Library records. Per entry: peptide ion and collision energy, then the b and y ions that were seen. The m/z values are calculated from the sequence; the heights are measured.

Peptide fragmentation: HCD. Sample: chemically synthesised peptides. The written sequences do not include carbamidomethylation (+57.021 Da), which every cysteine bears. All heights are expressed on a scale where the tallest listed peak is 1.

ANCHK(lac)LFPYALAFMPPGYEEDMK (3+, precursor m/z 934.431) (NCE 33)
- [147.113,0.04] y1+
- [278.153,0.11] y2+
- [393.180,0.02] y3+
- [484.705,0.06] y8++
- [522.223,0.04] y4+
- [533.232,0.15] y9++
- [651.265,0.04] y5+
- [729.864,0.01] b12++
- [796.377,0.01] b6+
- [814.329,0.03] y6+
- [871.350,0.11] y7+
- [968.403,0.26] y8+
- [1065.456,1.00] y9+
- [1196.496,0.08] y10+
- [1343.565,0.05] y11+
- [1414.602,0.03] y12+
- [1527.686,0.01] y13+

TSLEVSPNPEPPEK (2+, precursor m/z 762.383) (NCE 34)
- [147.113,0.05] y1+
- [189.087,0.11] b2+
- [276.155,0.01] y2+
- [302.171,0.08] b3+
- [373.208,0.07] y3+
- [431.214,0.14] b4+
- [454.230,0.03] y8++
- [470.261,1.00] y4+
- [530.282,0.03] b5+
- [599.304,0.02] y5+
- [617.314,0.02] b6+
- [696.356,0.24] y6+
- [810.399,0.05] y7+
- [907.452,0.40] y8+
- [994.484,0.46] y9+
- [1093.552,0.23] y10+
- [1222.595,0.14] y11+
- [1335.679,0.03] y12+

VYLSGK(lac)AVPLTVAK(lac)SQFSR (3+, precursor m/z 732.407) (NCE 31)
- [175.119,0.42] y1+
- [262.151,0.18] y2+
- [263.139,0.33] b2+
- [360.700,0.05] b6++
- [396.219,0.14] b7++
- [409.219,0.35] y3+
- [412.717,0.12] y6++
- [448.235,0.18] y7++
- [520.277,0.09] b5+
- [537.278,0.23] y4+
- [548.293,0.11] y9++
- [601.345,0.05] b11++
- [624.310,1.00] y5+
- [720.393,0.10] b6+
- [791.430,0.17] b7+
- [824.426,0.44] y6+
- [890.498,0.27] b8+
- [895.463,0.49] y7+
- [994.532,0.16] y8+
- [1095.579,0.27] y9+
- [1305.716,0.21] y11+

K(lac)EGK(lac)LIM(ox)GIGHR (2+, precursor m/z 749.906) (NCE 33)
- [175.119,1.00] y1+
- [312.178,0.67] y2+
- [330.166,0.72] b2+
- [369.199,0.73] y3+
- [387.187,0.52] b3+
- [482.283,0.07] y4+
- [539.305,0.77] y5+
- [585.327,0.30] y10++
- [587.304,0.46] b4+
- [686.340,0.64] y6+
- [700.388,0.26] b5+
- [799.424,0.59] y7+
- [813.472,0.06] b6+
- [912.508,0.68] y8+
- [1112.625,0.11] y9+
- [1169.646,0.78] y10+
- [1298.688,0.23] y11+